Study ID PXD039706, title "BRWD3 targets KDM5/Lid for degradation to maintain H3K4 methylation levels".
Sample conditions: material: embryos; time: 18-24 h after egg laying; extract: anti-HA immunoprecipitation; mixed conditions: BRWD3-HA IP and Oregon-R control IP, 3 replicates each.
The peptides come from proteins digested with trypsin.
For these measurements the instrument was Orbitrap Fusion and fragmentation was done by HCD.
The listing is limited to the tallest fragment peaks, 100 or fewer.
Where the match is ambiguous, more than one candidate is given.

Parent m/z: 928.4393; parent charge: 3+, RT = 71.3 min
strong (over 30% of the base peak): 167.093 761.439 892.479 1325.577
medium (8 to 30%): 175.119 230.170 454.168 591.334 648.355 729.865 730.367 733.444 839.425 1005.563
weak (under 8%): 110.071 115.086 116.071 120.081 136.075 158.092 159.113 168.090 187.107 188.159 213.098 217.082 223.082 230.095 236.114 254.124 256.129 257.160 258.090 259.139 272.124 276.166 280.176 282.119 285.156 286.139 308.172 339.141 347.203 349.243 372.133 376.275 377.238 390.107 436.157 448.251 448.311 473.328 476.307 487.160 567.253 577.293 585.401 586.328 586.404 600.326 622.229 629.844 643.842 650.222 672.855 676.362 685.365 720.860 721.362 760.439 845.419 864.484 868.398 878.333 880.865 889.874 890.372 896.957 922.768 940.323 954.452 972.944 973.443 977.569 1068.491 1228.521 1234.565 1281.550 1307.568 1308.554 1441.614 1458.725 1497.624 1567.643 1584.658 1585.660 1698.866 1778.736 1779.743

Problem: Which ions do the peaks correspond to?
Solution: y1 at 175.119, y2 at 276.166, y3 at 347.203, y4 at 448.251, y5 at 577.293, y6 at 676.362, y7 at 839.425, y8 at 954.452, y9 at 1068.491, y10 at 1228.521, y11 at 1325.577, y13 at 1497.624, y14 at 1584.658, y15 at 1778.736, y15²⁺ at 889.874, b1 at 377.238, b2 at 476.307, b3 at 591.334, b4 at 648.355, b5 at 761.439, b6 at 892.479, b7 at 1005.563, b8²⁺ at 600.326, b9²⁺ at 643.842, b11 at 1458.725, b11²⁺ at 729.865, b15²⁺ at 972.944, y1-NH3 at 158.092, y2-NH3 at 259.139, y11-H2O at 1307.568, y11-NH3 at 1308.554, y14-NH3 at 1567.643, y15-H2O²⁺ at 880.865, b11-H2O²⁺ at 720.860, a1 at 349.243, a2 at 448.311, a5 at 733.444, a6 at 864.484, a7 at 977.569, precursor-NH3³⁺ at 922.768, internal PC[+57.0215]-CO at 230.095, internal H[+57.0215]S-CO at 254.124, internal PC[+57.0215] at 258.090, internal VDG at 272.124, internal IH[+57.0215]-CO at 280.176, internal H[+57.0215]S at 282.119, internal DGL at 286.139, internal IH[+57.0215] at 308.172, internal H[+57.0215]SG at 339.141, internal PC[+57.0215]N at 372.133, internal C[+57.0215]ND at 390.107, internal H[+57.0215]SGD at 454.168, internal DPC[+57.0215]N at 487.160, internal PC[+57.0215]NDY at 650.222, immonium H at 110.071, immonium F at 120.081, immonium Y at 136.075, whole tag at 230.170, b11-H2O²⁺ isotope at 721.362, b11²⁺ isotope at 730.367, y15²⁺ isotope at 890.372, b15²⁺ isotope at 973.443, y14 isotope at 1585.660, y15 isotope at 1779.743

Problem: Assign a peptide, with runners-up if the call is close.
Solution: [+229.1629]-FVDGLMIH[+57.0215]SGDPC[+57.0215]NDYVETATR - very likely, 90%

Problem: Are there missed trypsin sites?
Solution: Missed sites: 0.